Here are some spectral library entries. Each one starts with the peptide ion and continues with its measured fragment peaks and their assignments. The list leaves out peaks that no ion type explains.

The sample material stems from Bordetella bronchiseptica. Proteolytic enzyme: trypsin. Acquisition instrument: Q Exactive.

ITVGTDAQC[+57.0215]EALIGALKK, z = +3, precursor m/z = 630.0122
101.071 (24) <imm. Q>
102.056 (26) <imm. E>
129.103 (100) <y1-H2O>
130.087 (8) <y1-NH3>
133.043 (12) <imm. C(cam)>
147.113 (34) <y1>
187.145 (73) <a2>
197.129 (50) <b2-H2O>
215.140 (63) <b2>
242.149 (14) <int IGA>
256.093 (20) <int GTD-H2O>
258.144 (9) <int TVG>
274.103 (11) <int GTD>
275.207 (21) <y2>
296.197 (15) <b3-H2O>
315.131 (8) <int DAQ>
345.141 (18) <int GTDA>
359.193 (10) <int TVGT>
361.115 (8) <int C[+57.0215]EA>
388.291 (16) <y3>
516.349 (49) <y5>
942.597 (13) <y9>
1102.627 (36) <y10>
1230.686 (18) <y11>
P(correct): 99%

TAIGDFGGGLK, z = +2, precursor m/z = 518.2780
120.081 (69) <imm. F>
129.103 (17) <y1-H2O>
130.087 (5) <y1-NH3>
145.097 (100) <a2>
147.113 (13) <y1>
173.092 (64) <b2>
260.196 (9) <y2>
262.119 (7) <int FGG>
286.140 (6) <int IGD>
374.239 (13) <y4>
431.261 (17) <y5>
578.331 (28) <y6>
693.355 (9) <y7>
750.378 (65) <y8>
863.464 (24) <y9>
P(correct): 99%

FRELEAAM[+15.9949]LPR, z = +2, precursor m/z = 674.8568
102.055 (3) <imm. E>
112.087 (4) <imm. R-NH3>
120.081 (25) <imm. F>
129.111 (3) <imm. R>
158.092 (4) <y1-NH3>
175.119 (16) <y1>
255.145 (13) <y2-NH3>
272.170 (7) <y2>
287.150 (15) <b2-NH3>
304.177 (4) <b2>
385.253 (3) <y3>
405.220 (3) <a3>
409.211 (3) <b7++>
416.195 (4) <b3-NH3>
433.214 (2) <b3>
529.279 (4) <b4-NH3>
642.857 (100) <precursor-CH4SO++>
817.418 (3) <b7>
900.454 (5) <b8-CH4SO>
916.504 (3) <y8>
981.529 (6) <y9-CH4SO>
1013.535 (6) <b9-CH4SO>
P(correct): 99%

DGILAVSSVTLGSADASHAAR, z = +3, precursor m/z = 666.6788
110.072 (16) <imm. H>
173.056 (8) <b2>
175.119 (51) <y1>
246.156 (7) <y2>
258.144 (36) <a3>
270.143 (12) <int SVT-H2O>
272.160 (7) <int TLG>
284.198 (10) <int GIL>
286.140 (83) <b3>
288.153 (11) <int SVT>
317.192 (11) <y3>
375.186 (12) <int SSVT>
399.223 (11) <b4>
442.265 (11) <a5>
452.247 (8) <b5-H2O>
470.260 (19) <b5>
541.284 (9) <y5>
612.318 (23) <y6>
727.348 (20) <y7>
798.386 (14) <y8>
885.415 (19) <y9>
942.439 (100) <y10>
1055.521 (26) <y11>
1156.572 (54) <y12>
1255.645 (10) <y13>
P(correct): 99%

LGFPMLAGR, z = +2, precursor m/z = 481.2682
120.081 (100) <imm. F>
175.119 (7) <y1>
201.105 (14) <int PM-CO>
229.100 (9) <int PM>
303.177 (8) <y3>
416.264 (13) <y4>
547.301 (8) <y5>
644.354 (27) <y6>
P(correct): 99%